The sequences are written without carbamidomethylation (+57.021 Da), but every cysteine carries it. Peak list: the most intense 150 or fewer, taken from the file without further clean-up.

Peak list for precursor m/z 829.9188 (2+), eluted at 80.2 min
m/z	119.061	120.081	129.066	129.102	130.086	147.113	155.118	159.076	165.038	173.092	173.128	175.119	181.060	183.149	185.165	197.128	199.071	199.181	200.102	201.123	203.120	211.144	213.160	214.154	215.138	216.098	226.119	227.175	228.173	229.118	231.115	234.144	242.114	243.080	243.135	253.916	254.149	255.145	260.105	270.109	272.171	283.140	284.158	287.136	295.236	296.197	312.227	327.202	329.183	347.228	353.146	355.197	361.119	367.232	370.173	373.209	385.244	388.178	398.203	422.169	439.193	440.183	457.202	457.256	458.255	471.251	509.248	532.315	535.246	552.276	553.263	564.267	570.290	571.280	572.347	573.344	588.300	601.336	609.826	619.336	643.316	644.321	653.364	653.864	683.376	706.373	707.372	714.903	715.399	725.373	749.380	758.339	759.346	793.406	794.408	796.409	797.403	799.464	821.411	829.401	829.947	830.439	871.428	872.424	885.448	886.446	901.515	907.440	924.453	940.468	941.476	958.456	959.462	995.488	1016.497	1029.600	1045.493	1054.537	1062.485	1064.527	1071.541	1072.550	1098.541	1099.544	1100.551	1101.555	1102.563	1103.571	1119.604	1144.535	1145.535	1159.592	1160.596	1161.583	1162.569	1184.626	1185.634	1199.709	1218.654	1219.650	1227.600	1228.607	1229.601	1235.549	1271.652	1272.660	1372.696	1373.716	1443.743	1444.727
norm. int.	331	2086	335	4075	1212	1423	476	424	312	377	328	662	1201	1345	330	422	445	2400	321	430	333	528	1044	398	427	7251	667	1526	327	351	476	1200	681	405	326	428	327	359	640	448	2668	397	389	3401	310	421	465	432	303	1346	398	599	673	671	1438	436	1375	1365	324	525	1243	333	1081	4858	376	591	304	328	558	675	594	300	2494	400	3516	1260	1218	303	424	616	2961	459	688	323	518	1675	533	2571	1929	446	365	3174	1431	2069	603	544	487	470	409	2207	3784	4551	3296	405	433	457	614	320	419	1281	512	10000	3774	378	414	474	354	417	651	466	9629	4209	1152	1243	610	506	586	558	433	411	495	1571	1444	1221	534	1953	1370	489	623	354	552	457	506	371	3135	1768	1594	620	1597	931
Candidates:
  SQATSIISLDADGQPR | 0.99
Modified residues: none; Chemical formula: C68H115N21O27; Calculated mass: 1657.8271 Da; Backbone bonds with an ion: 12 of 15; Taxon: Nematostella vectensis; Observed mass: 1657.823 Da; Residues whose order the peaks leave open: S1-Q2, A11-D12, G13-Q14
Peak annotations: 175.119: y1 | 272.171: y2 | 457.256: y4 | 643.316: y6 | 758.339: y7 | 871.428: y8 | 958.456: y9 | 1071.541: y10 | 1184.626: y11 | 1271.652: y12 | 1372.696: y13 | 1443.743: y14 | 216.098: b2 | 287.136: b3 | 388.178: b4 | 588.300: b6 | 255.145: y2-NH3 | 199.071: b2-NH3 | 270.109: b3-NH3 | 370.173: b4-H2O | 457.202: b5-H2O | 570.290: b6-H2O | 571.280: b6-NH3 | 683.376: b7-H2O | 821.411: prec-NH3²⁺ | 173.092: internal AT | 173.128: internal SI-CO | 199.181: internal II-CO | 200.102: internal QA | 201.123: internal SI | 226.119: internal QP | 227.175: internal II | 229.118: internal LD | 283.140: internal GQP | 373.209: internal ATSI | 458.255: y4+i | 644.321: y6+i | 759.346: y7+i | 872.424: y8+i | 959.462: y9+i | 1072.550: y10+i | 1185.634: y11+i | 1272.660: y12+i

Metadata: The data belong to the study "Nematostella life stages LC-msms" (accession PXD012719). This sample is of Nematostella vectensis origin. Peptides were generated by digestion with trypsin. Recorded with HCD fragmentation (instrument: Q Exactive).